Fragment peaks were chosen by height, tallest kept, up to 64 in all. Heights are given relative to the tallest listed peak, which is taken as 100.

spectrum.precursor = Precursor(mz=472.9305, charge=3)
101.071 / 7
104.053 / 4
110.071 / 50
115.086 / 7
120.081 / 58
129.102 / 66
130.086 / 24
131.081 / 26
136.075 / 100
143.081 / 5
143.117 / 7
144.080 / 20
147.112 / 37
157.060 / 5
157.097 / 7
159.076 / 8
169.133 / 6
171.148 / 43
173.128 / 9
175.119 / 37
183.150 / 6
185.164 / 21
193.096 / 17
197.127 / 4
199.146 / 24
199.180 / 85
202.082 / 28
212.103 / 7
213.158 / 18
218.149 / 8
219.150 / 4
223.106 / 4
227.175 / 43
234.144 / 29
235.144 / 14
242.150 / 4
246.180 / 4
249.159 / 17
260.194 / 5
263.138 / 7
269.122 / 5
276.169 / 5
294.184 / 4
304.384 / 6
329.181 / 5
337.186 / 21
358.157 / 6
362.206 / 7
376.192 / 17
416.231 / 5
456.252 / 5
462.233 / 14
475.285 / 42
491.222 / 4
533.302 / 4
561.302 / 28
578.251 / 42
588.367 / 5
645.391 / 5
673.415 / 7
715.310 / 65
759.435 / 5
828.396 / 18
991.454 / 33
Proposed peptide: KFADVPNGLGAISK, 50%; or KFADVPNGLGALSK, 50%
Measured neutral mass: 1415.770 Da
Matched peaks (best match): {"imm(F)": 120.08, "y1-H2O+": 129.10, "y1-NH3+": 130.09, "y1+": 147.11, "b4-NH3++": 223.11, "y2+": 234.14, "int(LGA)": 242.15, "int(PNG)": 269.12, "b2+": 276.17, "int(GAIS)": 329.18, "b4+": 462.23, "y5+": 475.29, "a5+": 533.30, "b5+": 561.30, "y6+": 588.37, "y7+": 645.39, "y8+": 759.44}

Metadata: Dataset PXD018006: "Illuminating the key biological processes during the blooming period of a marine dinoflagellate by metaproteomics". Sample species: Prorocentrum donghaiense. The sample: material: cells (field phytoplankton); setting: coastal sea, dinoflagellate bloom area; extract: tryptic peptides, high-pH reversed-phase fraction. The proteins had been digested by trypsin. Spectra were acquired by HCD fragmentation; the instrument was Q Exactive HF.